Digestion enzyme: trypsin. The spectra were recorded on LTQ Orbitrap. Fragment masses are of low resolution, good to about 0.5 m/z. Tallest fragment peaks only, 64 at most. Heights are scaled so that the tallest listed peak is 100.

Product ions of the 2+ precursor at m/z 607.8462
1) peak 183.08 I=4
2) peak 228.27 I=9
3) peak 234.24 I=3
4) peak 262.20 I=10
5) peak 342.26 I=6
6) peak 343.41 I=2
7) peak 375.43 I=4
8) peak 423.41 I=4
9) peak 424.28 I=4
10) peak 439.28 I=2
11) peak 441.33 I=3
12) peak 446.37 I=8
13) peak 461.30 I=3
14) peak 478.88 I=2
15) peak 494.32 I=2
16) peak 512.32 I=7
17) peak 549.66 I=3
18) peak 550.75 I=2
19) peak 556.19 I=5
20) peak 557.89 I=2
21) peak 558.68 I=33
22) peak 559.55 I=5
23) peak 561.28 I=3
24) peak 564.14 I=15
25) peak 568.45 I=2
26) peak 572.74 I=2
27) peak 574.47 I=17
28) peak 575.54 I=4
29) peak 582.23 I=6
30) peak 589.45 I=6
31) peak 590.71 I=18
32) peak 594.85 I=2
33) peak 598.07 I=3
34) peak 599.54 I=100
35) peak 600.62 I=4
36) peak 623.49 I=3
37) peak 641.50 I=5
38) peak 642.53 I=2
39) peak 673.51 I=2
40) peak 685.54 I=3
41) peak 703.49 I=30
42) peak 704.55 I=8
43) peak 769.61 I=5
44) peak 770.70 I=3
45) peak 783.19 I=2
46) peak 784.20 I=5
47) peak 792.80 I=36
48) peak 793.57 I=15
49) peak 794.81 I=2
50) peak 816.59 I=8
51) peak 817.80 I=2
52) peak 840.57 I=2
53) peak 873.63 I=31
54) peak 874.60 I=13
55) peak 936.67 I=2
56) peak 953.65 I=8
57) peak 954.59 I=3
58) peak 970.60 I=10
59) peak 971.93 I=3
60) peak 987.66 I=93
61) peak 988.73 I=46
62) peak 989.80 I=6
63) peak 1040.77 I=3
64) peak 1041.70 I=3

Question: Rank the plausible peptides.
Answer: VKNGLEQAISR (0.99)

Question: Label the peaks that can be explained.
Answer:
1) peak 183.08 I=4 unassigned
2) peak 228.27 I=9 b2
3) peak 234.24 I=3 unassigned
4) peak 262.20 I=10 y2
5) peak 342.26 I=6 b3
6) peak 343.41 I=2 unassigned
7) peak 375.43 I=4 y3
8) peak 423.41 I=4 unassigned
9) peak 424.28 I=4 unassigned
10) peak 439.28 I=2 unassigned
11) peak 441.33 I=3 unassigned
12) peak 446.37 I=8 y4
13) peak 461.30 I=3 unassigned
14) peak 478.88 I=2 unassigned
15) peak 494.32 I=2 unassigned
16) peak 512.32 I=7 b5
17) peak 549.66 I=3 unassigned
18) peak 550.75 I=2 unassigned
19) peak 556.19 I=5 unassigned
20) peak 557.89 I=2 unassigned
21) peak 558.68 I=33 y10^2
22) peak 559.55 I=5 unassigned
23) peak 561.28 I=3 unassigned
24) peak 564.14 I=15 unassigned
25) peak 568.45 I=2 unassigned
26) peak 572.74 I=2 unassigned
27) peak 574.47 I=17 y5
28) peak 575.54 I=4 y5 13C
29) peak 582.23 I=6 unassigned
30) peak 589.45 I=6 unassigned
31) peak 590.71 I=18 unassigned
32) peak 594.85 I=2 unassigned
33) peak 598.07 I=3 unassigned
34) peak 599.54 I=100 unassigned
35) peak 600.62 I=4 unassigned
36) peak 623.49 I=3 b6-H2O
37) peak 641.50 I=5 b6
38) peak 642.53 I=2 b6 13C
39) peak 673.51 I=2 unassigned
40) peak 685.54 I=3 y6-H2O
41) peak 703.49 I=30 y6
42) peak 704.55 I=8 y6 13C
43) peak 769.61 I=5 b7
44) peak 770.70 I=3 unassigned
45) peak 783.19 I=2 unassigned
46) peak 784.20 I=5 unassigned
47) peak 792.80 I=36 unassigned
48) peak 793.57 I=15 unassigned
49) peak 794.81 I=2 unassigned
50) peak 816.59 I=8 y7
51) peak 817.80 I=2 unassigned
52) peak 840.57 I=2 b8
53) peak 873.63 I=31 y8
54) peak 874.60 I=13 y8 13C
55) peak 936.67 I=2 b9-NH3
56) peak 953.65 I=8 b9
57) peak 954.59 I=3 b9 13C
58) peak 970.60 I=10 y9-NH3
59) peak 971.93 I=3 unassigned
60) peak 987.66 I=93 y9
61) peak 988.73 I=46 y9 13C
62) peak 989.80 I=6 unassigned
63) peak 1040.77 I=3 b10
64) peak 1041.70 I=3 unassigned

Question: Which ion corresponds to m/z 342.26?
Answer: m/z 342.26 = b3; the first 3 residues (VKN), charge 1+.

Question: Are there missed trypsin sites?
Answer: 1; cleavage was missed after K2.